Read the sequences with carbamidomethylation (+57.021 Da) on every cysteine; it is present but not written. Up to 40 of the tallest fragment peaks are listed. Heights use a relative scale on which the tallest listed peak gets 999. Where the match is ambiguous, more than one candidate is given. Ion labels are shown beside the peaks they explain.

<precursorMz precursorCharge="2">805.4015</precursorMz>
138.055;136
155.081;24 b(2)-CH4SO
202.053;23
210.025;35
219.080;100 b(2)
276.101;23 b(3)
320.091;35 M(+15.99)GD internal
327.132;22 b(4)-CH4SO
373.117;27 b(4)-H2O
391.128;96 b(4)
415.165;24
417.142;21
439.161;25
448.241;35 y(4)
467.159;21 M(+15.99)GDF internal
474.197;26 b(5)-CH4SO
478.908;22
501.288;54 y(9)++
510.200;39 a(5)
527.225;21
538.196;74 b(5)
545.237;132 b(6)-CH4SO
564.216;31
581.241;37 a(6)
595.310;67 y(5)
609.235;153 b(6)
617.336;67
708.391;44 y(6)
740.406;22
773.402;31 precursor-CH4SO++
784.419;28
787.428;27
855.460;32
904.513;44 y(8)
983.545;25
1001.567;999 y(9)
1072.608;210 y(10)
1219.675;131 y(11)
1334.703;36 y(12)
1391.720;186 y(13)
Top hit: AM(+15.99)GDFAPPVIFTEAK [very strong, 99%]
Elemental formula: C74H112N16O22S
Share of listed intensity explained: 83%
Cleavages seen: 9 of 14
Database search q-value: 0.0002
Protein: Pyruvic-ferredoxin oxidoreductase, alpha subunit (porA, A0A916P4A3)
Location: 206-220
Stretches of unproven order: A1-M2, P8-V9, T12-K15

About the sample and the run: The material is from Dehalococcoides mccartyi CBDB1. Recorded for this sample: strain: CBDB1; material: cells; medium: carbonate-buffered synthetic medium with acetate, hydrogen and 1,2,3-trichlorobenzene. The digest was prepared with trypsin.